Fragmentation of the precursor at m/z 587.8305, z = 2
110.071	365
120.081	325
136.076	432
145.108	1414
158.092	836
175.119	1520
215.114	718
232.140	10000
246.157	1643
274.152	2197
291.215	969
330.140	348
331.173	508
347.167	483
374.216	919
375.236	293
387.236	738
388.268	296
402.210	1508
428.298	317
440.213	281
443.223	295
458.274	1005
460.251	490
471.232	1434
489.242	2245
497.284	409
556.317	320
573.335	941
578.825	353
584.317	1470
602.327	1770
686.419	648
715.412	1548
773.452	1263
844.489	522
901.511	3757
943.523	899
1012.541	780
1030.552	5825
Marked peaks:
175.119 → y1
232.140 → y2
347.167 → y3
460.251 → y4
573.335 → y5
686.419 → y6
773.452 → y7
844.489 → y8
901.511 → y9
274.152 → b1
331.173 → b2
402.210 → b3
489.242 → b4
602.327 → b5
715.412 → b6
943.523 → b8
158.092 → y1-NH3
215.114 → y2-NH3
330.140 → y3-NH3
443.223 → y4-NH3
471.232 → b4-H2O
584.317 → b5-H2O
246.157 → a1
374.216 → a3
578.825 → p-H2O++
145.108 → whole tag
Possible sequences: {"(+144.10)-EGASILLDGR": "confident"}
Error: -0.9 ppm
Observed mass: 1173.646 Da
Stretches of unproven order: none

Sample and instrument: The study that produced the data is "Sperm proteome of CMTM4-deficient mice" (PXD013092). Organism(s): Mus musculus. The sample: material: sperm; itraq mix: Cmtm4 knockout and wild type. Proteolysis: trypsin. Source instrument: Q Exactive.